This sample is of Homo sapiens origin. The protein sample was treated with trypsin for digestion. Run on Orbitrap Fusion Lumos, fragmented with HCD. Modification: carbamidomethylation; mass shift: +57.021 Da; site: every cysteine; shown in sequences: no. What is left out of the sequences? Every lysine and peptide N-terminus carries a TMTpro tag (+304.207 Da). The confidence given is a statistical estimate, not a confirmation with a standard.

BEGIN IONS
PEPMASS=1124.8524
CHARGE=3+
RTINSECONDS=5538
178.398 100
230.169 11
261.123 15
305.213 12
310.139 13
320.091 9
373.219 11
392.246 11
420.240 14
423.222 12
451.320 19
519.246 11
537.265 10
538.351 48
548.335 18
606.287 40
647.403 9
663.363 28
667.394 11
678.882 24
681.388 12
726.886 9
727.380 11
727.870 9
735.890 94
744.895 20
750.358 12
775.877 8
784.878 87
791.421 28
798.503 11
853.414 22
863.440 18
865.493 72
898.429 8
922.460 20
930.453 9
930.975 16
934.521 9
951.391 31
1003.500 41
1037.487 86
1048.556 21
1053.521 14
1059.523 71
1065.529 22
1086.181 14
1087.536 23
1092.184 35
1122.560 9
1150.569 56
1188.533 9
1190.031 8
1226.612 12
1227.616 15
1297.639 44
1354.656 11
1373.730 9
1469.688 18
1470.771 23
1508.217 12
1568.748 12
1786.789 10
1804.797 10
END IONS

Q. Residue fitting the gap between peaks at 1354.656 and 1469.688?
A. For a gap of 115.032, the match is aspartate (D), with residue mass 115.027.

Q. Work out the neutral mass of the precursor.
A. It is 3371.535 Da, since (m/z − 1.00728) × 3 gives that value.

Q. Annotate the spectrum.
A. 735.890 -> y11-H3PO4++, 784.878 -> y11++, 1037.487 -> b7, 865.493 -> y5, 1150.569 -> b8, 538.351 -> y2, 1297.639 -> b9, 1092.184 -> prec-H3PO4+++, 791.421 -> b5, 663.363 -> b4, 1470.771 -> y11-H3PO4, 1048.556 -> y7-H3PO4, 922.460 -> b6, 451.320 -> y1, 1469.688 -> b11, 548.335 -> b3, 310.139 -> PPD internal, 423.222 -> PPDL internal, 1568.748 -> y11, 305.213 -> tag ion, 392.246 -> b1, 667.394 -> y3, 1354.656 -> b10, 537.265 -> PPDLN internal, 1804.797 -> b14, 1786.789 -> b14-H2O, 320.091 -> GDM[+15.9949] internal, 1373.730 -> y10-H3PO4, 934.521 -> y6-H3PO4, 775.877 -> y11-H2O++

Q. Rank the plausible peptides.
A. SGVDQMDLFGDM[+15.9949]STPPDLNS[+79.9663]PTESK
Confidence: almost certain
Close rivals: nothing close